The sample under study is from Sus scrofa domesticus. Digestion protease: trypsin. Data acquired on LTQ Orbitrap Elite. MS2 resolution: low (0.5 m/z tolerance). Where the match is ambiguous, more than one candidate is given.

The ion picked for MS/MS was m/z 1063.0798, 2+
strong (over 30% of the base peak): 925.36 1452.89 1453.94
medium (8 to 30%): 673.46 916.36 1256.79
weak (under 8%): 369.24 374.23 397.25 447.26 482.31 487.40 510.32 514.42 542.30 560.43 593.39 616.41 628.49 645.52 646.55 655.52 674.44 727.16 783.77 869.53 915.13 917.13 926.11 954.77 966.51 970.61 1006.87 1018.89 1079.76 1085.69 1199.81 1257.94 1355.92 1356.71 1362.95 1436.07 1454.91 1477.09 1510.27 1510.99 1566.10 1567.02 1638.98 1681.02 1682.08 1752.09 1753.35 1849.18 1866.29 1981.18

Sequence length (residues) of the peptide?
Residues: 19.

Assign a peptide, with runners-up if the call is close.
LYPADIPVGNDQLLEILNK (near certain)

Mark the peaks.
487.40: y4
542.30: b5-H2O
560.43: b5
616.41: y5
645.52: a6
673.46: b6
674.44: b6 13C
727.16: y13(2+)
783.77: y14(2+)
869.53: b8
916.36: y17-H2O(2+)
925.36: y17(2+)
970.61: y8
1006.87: y18(2+)
1256.79: y11
1257.94: y11 13C
1452.89: y13
1453.94: y13 13C
1566.10: y14
1567.02: y14 13C